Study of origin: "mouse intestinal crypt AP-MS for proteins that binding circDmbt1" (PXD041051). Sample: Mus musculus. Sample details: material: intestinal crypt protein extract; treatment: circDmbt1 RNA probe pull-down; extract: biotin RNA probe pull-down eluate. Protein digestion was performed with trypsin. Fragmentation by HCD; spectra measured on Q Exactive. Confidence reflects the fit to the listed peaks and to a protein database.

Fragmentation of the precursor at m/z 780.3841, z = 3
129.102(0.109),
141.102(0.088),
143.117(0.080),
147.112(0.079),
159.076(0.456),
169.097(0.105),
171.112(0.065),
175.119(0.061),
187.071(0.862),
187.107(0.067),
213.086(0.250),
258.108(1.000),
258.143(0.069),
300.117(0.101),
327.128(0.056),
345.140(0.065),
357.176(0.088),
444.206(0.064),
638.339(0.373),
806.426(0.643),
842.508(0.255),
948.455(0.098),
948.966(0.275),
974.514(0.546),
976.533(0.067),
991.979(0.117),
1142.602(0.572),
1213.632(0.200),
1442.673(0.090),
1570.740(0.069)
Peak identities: 258.11 is b(3) | 187.07 is b(2) | 806.43 is y(7) | 1142.60 is y(11) | 974.51 is y(9) | 159.08 is a(2) | 638.34 is y(5) | 213.09 is int(PD) | 1213.63 is y(12) | 991.98 is y(21)^2 | 169.10 is int(AP) | 300.12 is int(SPD) | 948.46 is y(20)^2 | 141.10 is int(AP-CO) | 357.18 is b(4) | 143.12 is int(AV-CO) | 258.14 is int(AVS) | 187.11 is int(VS) | 171.11 is int(AV) | 444.21 is b(5) | 175.12 is y(1)
Peptide candidates: {"DAAVSPDLGAGGDAPAPAPAPAH(+57.02)TR": 0.35, "something else": 0.65}
Precursor neutral mass: 2338.130 Da